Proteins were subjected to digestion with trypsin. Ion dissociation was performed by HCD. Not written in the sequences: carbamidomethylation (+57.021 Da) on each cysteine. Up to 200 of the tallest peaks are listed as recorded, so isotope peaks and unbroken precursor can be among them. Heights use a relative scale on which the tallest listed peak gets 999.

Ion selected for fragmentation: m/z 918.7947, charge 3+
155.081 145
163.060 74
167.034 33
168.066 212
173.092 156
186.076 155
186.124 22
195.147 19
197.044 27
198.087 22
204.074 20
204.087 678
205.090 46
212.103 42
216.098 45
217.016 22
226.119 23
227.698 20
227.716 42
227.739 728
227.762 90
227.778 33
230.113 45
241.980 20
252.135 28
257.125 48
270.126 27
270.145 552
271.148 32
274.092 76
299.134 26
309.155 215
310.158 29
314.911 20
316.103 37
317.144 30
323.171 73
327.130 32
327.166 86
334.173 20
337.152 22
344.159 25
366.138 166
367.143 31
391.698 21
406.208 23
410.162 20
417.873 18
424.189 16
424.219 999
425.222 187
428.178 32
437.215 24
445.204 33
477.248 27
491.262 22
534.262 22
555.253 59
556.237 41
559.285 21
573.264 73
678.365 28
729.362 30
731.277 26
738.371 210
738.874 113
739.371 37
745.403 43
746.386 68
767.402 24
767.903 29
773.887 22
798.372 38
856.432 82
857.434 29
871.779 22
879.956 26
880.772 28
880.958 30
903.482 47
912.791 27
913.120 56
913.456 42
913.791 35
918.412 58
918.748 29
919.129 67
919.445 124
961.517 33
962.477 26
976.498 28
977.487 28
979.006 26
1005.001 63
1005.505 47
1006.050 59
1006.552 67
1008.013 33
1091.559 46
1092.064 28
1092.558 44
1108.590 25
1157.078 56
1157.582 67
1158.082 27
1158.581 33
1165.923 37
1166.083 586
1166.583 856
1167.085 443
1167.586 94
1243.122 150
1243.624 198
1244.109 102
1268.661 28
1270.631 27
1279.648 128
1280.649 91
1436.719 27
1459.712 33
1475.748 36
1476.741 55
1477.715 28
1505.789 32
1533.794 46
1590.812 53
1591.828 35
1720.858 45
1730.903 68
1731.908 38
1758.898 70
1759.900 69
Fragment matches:
155.081 y2-H2O
173.092 y2
198.087 internal SQ-H2O
212.103 b2-H2O
216.098 internal SQ
226.119 internal QP
230.113 b2
252.135 y3-H2O
257.125 internal QQ
270.145 y3
271.148 y3 13C
299.134 b3-H2O
309.155 y4-H2O
310.158 y4-H2O 13C
317.144 b3
323.171 internal PPQ
327.166 y4
344.159 internal SQQ
424.219 y5
425.222 y5 13C
428.178 b4-NH3
437.215 internal PPQGG
445.204 b4
477.248 internal PPPQG
491.262 internal PAGPPA
555.253 b5-H2O
556.237 b5-NH3
573.264 b5
678.365 internal PPAQQR
729.362 y8-NH3
738.371 b14++
738.874 b14++ 13C
739.371 b14++ 13C2
746.386 y8
773.887 y16-NH3++
798.372 b8
912.791 parent-H2O+++
913.120 parent-NH3+++
913.456 parent-NH3+++ 13C
913.791 parent-NH3+++ 13C2
976.498 b19++
979.006 y20++
1005.001 b20++
1005.505 b20++ 13C
1091.559 y23++
1092.064 y23++ 13C
1092.558 y23++ 13C2
1157.078 b23-H2O++
1157.582 b23-H2O++ 13C
1158.082 b23-H2O++ 13C2
1158.581 b23-H2O++ 13C3
1166.083 b23++
1166.583 b23++ 13C
1167.085 b23++ 13C2
1167.586 b23++ 13C3
1243.122 b25++
1243.624 b25++ 13C
1279.648 y14
1280.649 y14 13C
First choice: QTSQQPAGPPAQQRPPPQGGPPQPGPGP
How sure: strong
Molecular formula: C119H184N38O38; Calculated monoisotopic mass: 2753.3634 Da; Precursor mass error: -0.4 ppm; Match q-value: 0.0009; Observed mass: 2753.362 Da; Termini: one end was not made by the enzyme